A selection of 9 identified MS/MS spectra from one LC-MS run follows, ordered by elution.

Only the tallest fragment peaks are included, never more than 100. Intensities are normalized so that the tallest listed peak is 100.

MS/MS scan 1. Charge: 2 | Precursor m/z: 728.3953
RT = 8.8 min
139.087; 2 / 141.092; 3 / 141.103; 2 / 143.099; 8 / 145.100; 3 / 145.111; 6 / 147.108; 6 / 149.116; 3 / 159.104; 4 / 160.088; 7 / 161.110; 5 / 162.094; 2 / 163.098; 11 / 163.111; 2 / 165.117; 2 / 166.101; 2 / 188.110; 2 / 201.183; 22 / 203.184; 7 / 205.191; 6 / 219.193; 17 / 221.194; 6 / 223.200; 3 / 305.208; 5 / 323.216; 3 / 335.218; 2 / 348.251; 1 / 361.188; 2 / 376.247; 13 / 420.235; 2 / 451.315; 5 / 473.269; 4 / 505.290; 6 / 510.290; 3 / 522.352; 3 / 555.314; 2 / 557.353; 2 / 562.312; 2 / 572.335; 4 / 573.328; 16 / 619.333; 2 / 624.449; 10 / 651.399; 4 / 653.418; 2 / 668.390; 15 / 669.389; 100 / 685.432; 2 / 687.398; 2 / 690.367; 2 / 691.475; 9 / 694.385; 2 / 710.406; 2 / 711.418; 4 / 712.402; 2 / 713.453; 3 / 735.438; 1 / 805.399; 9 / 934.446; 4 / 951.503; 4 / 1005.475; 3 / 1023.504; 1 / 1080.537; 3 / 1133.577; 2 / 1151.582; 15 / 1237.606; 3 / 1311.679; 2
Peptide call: [+304.2054]-AEGGADEAK[+304.2054]
How sure: 90%
Chemical formula: C47[13C]14H102N16[15N]2O22
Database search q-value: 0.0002
Protein: Si:ch211-137a8.4 (A0A3Q1GQ58)
Interpreted peaks:
- y1+, 451.315
- y2+, 522.352
- y3+, 651.399
- y7+, 951.503
- y8+, 1080.537
- b1+, 376.247
- b2+, 505.290
- b3+, 562.312
- b4+, 619.333
- b5+, 690.367
- b6+, 805.399
- b7+, 934.446
- b8+, 1005.475
- a1+, 348.251

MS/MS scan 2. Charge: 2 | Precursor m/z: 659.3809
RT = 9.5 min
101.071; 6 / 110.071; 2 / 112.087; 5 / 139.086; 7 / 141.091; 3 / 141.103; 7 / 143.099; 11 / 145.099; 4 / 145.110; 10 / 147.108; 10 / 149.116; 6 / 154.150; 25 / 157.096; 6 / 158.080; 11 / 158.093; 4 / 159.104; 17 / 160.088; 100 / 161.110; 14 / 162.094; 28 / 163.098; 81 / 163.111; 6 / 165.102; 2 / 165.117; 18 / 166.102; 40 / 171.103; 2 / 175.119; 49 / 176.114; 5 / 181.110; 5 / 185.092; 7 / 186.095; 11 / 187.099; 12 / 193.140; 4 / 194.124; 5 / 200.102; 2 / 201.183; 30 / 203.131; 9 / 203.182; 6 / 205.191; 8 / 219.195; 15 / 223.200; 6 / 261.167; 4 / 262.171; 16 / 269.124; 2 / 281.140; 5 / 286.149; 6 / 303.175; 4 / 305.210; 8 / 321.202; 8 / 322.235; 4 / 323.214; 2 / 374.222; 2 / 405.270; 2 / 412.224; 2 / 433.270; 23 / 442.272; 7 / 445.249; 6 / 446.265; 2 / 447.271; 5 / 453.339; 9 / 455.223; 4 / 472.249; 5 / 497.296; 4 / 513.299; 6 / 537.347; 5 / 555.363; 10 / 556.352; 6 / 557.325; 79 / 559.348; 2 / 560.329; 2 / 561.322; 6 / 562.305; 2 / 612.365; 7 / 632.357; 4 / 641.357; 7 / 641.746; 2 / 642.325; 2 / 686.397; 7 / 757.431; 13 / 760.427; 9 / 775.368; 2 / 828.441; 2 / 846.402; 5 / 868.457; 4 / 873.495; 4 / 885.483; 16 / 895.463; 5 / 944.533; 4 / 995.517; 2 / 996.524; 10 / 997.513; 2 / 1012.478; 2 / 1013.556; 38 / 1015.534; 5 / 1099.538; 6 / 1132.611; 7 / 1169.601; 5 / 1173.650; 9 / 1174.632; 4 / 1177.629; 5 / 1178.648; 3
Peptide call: [+304.2054]-QQAQLAAQR
How sure: 99%
Chemical formula: C48[13C]7H96N19[15N]O17
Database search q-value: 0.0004
Protein: non-specific serine/threonine protein kinase (A0A3Q1EBT5)
Interpreted peaks:
- y1+, 175.119
- y2+, 303.175
- y3+, 374.222
- y4+, 445.249
- y6+, 686.397
- y7+, 757.431
- y8+, 885.483
- b1+, 433.270
- b2+, 561.322
- b3+, 632.357
- b4+, 760.427
- b5+, 873.495
- b6+, 944.533
- y1-NH3+, 158.093
- y2-NH3+, 286.149
- y8-NH3+, 868.457
- a1+, 405.270
- imm(Q), 101.071
- imm(R-NH3), 112.087
- whole tag, 305.210

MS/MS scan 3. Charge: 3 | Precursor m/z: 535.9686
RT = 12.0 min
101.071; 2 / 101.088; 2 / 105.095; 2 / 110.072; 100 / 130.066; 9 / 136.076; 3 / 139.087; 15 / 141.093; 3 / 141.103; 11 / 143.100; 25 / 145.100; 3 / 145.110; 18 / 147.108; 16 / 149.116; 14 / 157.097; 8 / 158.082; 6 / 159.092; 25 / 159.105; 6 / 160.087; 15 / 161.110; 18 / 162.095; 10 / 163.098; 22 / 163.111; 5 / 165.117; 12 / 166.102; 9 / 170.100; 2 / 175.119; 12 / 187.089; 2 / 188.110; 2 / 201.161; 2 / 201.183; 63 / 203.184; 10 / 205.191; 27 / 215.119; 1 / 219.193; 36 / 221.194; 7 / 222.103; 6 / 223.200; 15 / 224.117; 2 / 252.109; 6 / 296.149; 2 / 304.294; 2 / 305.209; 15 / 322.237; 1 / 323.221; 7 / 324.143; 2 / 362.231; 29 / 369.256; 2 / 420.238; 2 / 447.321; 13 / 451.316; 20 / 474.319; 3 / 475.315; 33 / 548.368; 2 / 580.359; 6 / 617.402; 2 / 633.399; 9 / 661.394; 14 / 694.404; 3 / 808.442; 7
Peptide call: [+304.2054]-GIWHNNEK[+304.2054]
How sure: 99%
Chemical formula: C58[13C]14H112N20[15N]2O19
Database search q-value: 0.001
Interpreted peaks:
- y1+, 451.316
- y2+, 580.359
- y3+, 694.404
- y4+, 808.442
- b1+, 362.231
- b2+, 475.315
- b3+, 661.394
- a2+, 447.321
- a3+, 633.399
- imm(H), 110.072
- imm(W), 159.092
- whole tag, 305.209

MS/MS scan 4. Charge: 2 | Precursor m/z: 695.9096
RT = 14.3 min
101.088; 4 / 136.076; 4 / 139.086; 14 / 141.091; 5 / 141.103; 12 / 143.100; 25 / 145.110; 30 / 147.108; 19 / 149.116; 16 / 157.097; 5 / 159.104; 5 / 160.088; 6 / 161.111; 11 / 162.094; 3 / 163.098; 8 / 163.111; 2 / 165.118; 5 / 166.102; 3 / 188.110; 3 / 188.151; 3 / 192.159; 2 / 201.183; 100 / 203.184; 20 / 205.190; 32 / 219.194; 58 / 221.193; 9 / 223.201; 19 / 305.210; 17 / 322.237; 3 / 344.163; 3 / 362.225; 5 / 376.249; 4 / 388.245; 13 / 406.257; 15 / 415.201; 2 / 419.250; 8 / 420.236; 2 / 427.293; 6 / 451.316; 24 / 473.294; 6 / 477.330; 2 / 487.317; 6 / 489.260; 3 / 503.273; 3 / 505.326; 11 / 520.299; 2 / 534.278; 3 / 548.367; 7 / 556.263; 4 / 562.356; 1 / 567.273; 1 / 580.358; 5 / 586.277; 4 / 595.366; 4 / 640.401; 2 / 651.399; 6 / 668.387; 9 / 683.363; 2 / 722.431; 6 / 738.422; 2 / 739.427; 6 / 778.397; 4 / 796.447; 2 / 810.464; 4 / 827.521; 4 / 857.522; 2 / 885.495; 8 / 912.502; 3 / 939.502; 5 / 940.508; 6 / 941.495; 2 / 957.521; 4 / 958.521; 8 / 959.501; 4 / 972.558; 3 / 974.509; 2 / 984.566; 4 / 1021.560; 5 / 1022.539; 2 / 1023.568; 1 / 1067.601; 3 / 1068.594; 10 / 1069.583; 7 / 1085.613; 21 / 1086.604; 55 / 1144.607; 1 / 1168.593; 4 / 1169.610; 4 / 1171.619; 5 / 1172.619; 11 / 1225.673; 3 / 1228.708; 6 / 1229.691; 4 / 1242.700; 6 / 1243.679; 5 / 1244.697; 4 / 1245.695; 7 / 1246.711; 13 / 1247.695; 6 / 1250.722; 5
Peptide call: [+304.2054]-TVYAAEK[+304.2054] picked at isotope +1
How sure: 85%
Runners-up: another sequence or form 15%
Chemical formula: C49[13C]14H104N14[15N]2O18
Interpreted peaks:
- y1+, 451.316
- y2+, 580.358
- y3+, 651.399
- y4+, 722.431
- y5+, 885.495
- y6+, 984.566
- b1+, 406.257
- b2+, 505.326
- b3+, 668.387
- b4+, 739.427
- b5+, 810.464
- b6+, 939.502
- b2-H2O+, 487.317
- a2+, 477.330
- a3+, 640.401
- imm(Y), 136.076
- whole tag, 305.210
- b6+ iso1, 940.508

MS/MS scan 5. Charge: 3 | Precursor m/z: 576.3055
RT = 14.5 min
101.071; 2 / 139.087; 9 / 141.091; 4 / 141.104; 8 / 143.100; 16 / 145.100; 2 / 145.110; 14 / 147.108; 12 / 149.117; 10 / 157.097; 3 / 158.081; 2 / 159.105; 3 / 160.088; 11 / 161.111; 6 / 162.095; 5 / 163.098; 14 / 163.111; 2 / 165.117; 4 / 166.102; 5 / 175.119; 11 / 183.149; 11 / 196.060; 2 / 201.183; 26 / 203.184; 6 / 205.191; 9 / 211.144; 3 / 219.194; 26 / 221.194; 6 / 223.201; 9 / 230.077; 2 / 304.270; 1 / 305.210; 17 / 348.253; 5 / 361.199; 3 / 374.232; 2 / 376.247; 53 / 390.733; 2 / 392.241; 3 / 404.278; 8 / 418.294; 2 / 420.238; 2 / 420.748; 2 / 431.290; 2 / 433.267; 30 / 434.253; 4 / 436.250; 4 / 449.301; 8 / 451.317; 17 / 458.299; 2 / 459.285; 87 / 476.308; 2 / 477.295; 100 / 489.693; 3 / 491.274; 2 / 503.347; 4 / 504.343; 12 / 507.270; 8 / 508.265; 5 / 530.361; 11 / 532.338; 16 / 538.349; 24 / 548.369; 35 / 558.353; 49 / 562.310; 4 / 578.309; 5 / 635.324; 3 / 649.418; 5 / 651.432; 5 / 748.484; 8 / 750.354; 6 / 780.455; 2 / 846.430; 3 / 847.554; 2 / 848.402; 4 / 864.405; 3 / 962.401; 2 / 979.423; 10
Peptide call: [+304.2054]-SDAGDNDPISK[+304.2054]
How sure: 90%
Chemical formula: C58[13C]14H119N19[15N]2O27
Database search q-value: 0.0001
Protein: Solute carrier family 8 member 1b (A0A3Q1GDR3)
Interpreted peaks:
- y1+, 451.317
- y2+, 538.349
- y3+, 651.432
- y4+, 748.484
- b1+, 392.241
- b2+, 507.270
- b3+, 578.309
- b4+, 635.324
- b5+, 750.354
- b6+, 864.405
- b7+, 979.423
- b7-NH3+, 962.401
- whole tag, 305.210

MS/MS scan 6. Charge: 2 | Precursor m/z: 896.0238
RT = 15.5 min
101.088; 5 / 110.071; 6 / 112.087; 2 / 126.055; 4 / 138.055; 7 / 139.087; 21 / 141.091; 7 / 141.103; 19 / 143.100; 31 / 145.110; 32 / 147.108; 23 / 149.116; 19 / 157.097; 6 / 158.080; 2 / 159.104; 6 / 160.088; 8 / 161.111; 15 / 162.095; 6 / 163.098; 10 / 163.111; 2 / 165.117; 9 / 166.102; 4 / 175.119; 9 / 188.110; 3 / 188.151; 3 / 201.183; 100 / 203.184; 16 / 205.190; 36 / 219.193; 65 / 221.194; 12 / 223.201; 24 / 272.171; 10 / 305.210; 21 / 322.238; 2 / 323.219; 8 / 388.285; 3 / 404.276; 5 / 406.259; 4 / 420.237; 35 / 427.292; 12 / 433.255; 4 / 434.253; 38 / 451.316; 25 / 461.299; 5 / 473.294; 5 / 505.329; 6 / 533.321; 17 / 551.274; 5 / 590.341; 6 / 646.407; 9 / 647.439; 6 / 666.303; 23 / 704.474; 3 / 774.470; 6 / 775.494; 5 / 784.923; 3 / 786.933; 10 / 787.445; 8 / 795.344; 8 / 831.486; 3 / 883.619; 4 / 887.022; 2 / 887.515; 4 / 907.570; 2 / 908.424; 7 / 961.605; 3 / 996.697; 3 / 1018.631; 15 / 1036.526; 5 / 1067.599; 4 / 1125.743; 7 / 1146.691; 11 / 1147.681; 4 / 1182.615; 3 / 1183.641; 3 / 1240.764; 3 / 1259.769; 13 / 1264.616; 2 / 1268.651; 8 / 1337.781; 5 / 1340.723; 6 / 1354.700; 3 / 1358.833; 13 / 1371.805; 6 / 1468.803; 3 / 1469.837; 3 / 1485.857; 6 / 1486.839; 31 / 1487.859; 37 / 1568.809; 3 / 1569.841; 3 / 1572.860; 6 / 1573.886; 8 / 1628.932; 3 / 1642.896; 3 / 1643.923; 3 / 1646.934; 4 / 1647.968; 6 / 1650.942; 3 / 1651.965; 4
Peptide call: [+304.2054]-DMDELK[+304.2054]K[+304.2054]
How sure: 90%
Chemical formula: C57[13C]21H135N18[15N]3O23S
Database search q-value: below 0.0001
Interpreted peaks:
- y1+, 451.316
- y2+, 883.619
- y3+, 996.697
- y4+, 1125.743
- y5+, 1240.764
- y6+, 1371.805
- b1+, 420.237
- b2+, 551.274
- b3+, 666.303
- b4+, 795.344
- b5+, 908.424
- b6+, 1340.723
- p-H2O++, 887.022
- p-NH3++, 887.515
- whole tag, 305.210

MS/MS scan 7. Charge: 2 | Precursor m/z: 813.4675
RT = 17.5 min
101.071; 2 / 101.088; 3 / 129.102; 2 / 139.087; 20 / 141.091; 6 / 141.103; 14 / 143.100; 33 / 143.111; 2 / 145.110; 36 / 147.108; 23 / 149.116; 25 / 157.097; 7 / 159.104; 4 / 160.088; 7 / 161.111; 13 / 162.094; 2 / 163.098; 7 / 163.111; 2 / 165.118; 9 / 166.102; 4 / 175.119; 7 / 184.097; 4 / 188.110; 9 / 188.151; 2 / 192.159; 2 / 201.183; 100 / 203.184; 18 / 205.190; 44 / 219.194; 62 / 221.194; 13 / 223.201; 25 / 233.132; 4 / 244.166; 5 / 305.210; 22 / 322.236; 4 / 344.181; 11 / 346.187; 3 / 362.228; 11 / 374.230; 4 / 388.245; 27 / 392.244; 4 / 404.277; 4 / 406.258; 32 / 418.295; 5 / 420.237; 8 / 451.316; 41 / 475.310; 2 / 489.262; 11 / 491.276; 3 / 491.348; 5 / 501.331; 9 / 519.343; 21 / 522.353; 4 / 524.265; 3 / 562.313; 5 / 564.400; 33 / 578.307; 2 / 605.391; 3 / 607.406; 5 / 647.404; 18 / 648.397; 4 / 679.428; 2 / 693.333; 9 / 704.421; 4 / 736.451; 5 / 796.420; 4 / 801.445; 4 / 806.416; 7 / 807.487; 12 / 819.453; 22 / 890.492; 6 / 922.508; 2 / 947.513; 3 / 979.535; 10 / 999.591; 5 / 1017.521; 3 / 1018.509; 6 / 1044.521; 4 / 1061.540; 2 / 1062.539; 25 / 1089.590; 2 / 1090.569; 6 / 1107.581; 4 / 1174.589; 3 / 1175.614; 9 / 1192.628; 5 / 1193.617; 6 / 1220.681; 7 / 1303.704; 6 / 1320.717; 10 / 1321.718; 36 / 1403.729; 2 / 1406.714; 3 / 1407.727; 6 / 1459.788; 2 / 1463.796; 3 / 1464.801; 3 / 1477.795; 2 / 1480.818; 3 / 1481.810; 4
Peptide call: [+304.2054]-TIQGDAGDLK[+304.2054]
How sure: 99%
Chemical formula: C56[13C]14H120N18[15N]2O23
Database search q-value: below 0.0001
Interpreted peaks:
- y1+, 451.316
- y2+, 564.400
- y3+, 679.428
- y4+, 736.451
- y5+, 807.487
- y6+, 922.508
- y7+, 979.535
- y8+, 1107.581
- y9+, 1220.681
- b1+, 406.258
- b2+, 519.343
- b3+, 647.404
- b4+, 704.421
- b5+, 819.453
- b6+, 890.492
- b7+, 947.513
- b8+, 1062.539
- b9+, 1175.614
- y8-H2O+, 1089.590
- y8-NH3+, 1090.569
- b2-H2O+, 501.331
- b5-H2O+, 801.445
- b8-H2O+, 1044.521
- a2+, 491.348
- imm(Q), 101.071
- whole tag, 305.210

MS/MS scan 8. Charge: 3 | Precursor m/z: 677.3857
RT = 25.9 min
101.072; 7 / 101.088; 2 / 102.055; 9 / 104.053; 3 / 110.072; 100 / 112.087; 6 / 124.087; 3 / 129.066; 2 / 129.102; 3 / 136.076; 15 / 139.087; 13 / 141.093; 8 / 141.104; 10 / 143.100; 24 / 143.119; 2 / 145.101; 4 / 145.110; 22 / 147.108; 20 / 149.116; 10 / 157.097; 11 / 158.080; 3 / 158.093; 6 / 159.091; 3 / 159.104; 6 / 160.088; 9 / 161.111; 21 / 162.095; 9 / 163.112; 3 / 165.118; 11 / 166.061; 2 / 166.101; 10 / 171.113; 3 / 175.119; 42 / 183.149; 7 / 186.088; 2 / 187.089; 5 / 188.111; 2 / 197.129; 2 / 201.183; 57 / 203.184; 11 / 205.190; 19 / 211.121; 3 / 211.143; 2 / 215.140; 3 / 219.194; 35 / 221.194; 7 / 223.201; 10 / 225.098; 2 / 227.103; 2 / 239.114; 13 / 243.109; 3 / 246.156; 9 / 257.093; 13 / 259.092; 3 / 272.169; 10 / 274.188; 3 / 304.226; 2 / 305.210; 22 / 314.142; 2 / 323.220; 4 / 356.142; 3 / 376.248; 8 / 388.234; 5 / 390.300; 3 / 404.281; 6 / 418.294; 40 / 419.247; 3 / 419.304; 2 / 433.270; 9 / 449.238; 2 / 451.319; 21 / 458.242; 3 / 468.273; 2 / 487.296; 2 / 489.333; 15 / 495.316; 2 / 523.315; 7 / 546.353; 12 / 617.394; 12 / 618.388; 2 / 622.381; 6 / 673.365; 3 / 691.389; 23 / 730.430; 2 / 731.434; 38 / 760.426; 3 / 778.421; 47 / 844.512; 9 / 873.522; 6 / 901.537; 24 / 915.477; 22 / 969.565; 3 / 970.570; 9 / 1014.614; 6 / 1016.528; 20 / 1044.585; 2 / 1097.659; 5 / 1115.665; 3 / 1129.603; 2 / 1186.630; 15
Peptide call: [+304.2054]-LAGANIGITHSGFVNVR
How sure: 99%
Chemical formula: C83[13C]7H148N27[15N]O25
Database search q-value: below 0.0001
Protein: Vacuolar protein sorting-associated protein 18 homolog (A0A3Q1GBY4)
Interpreted peaks:
- y1+, 175.119
- y2+, 274.188
- y3+, 388.234
- y4+, 487.296
- y6+, 691.389
- y7+, 778.421
- y8+, 915.477
- y8++, 458.242
- y9+, 1016.528
- y10+, 1129.603
- y11+, 1186.630
- b1+, 418.294
- b2+, 489.333
- b3+, 546.353
- b4+, 617.394
- b5+, 731.434
- b6+, 844.512
- b7+, 901.537
- b8+, 1014.614
- b9+, 1115.665
- y1-NH3+, 158.093
- y8-H2O++, 449.238
- b9-H2O+, 1097.659
- a1+, 390.300
- int. AG-CO, 101.072
- int. AG, 129.066
- int. IG-CO, 143.119
- int. IG, 171.113
- int. AN, 186.088
- int. IT-H2O, 197.129
- int. IT, 215.140
- int. HS, 225.098
- int. TH, 239.114
- int. GAN, 243.109
- imm(H), 110.072
- imm(R-NH3), 112.087
- whole tag, 305.210

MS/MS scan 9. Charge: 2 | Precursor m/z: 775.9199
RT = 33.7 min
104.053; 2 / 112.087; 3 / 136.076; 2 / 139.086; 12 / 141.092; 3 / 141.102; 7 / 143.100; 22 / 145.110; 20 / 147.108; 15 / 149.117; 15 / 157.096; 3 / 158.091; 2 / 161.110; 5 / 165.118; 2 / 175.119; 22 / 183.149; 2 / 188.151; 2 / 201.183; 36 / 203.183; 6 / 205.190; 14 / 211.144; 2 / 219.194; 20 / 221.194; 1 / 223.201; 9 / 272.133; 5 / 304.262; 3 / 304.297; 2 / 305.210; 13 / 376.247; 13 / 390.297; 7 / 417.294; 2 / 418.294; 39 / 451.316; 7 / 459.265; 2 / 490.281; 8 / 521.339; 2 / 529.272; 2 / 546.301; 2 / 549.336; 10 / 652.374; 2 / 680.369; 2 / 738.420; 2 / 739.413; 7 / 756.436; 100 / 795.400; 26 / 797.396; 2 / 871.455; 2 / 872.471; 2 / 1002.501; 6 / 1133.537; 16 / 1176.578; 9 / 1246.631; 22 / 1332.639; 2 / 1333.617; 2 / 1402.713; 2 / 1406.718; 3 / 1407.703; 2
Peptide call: [+304.2054]-LMMDPLSGLNR
How sure: 99%
Chemical formula: C59[13C]7H115N18[15N]O19S2
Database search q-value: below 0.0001
Interpreted peaks:
- y1+, 175.119
- y4+, 459.265
- y5+, 546.301
- y7+, 756.436
- y8+, 871.455
- y9+, 1002.501
- y10+, 1133.537
- b1+, 418.294
- b2+, 549.336
- b3+, 680.369
- b4+, 795.400
- y1-NH3+, 158.091
- y2-NH3+, 272.133
- y5-NH3+, 529.272
- y7-H2O+, 738.420
- y7-NH3+, 739.413
- a1+, 390.297
- a2+, 521.339
- a3+, 652.374
- int. PL-CO, 183.149
- int. PL, 211.144
- imm(M), 104.053
- imm(R-NH3), 112.087
- whole tag, 305.210

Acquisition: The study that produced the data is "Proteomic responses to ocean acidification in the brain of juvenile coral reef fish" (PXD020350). Sample: Acanthochromis polyacanthus. Whole brain proteins from AllPrep flow-through, acetone precipitated, urea lysis, trypsin digestion, Sep-Pak desalting, iTRAQ 8-plex labelling of pooled samples, SCX fractionation into 15 fractions, nanoLC-MS/MS on Q Exactive HF, positive mode, top-10 HCD, three technical replicates. The sample: material: whole brain; time: juvenile, 5 weeks old; extract: protein, tryptic peptides, SCX fractionated; mixed channels: control and elevated CO2 (short-term, long-term, inter-generational) for sensitive and tolerant parental phenotypes. Enzyme: trypsin. The instrument was Q Exactive HF.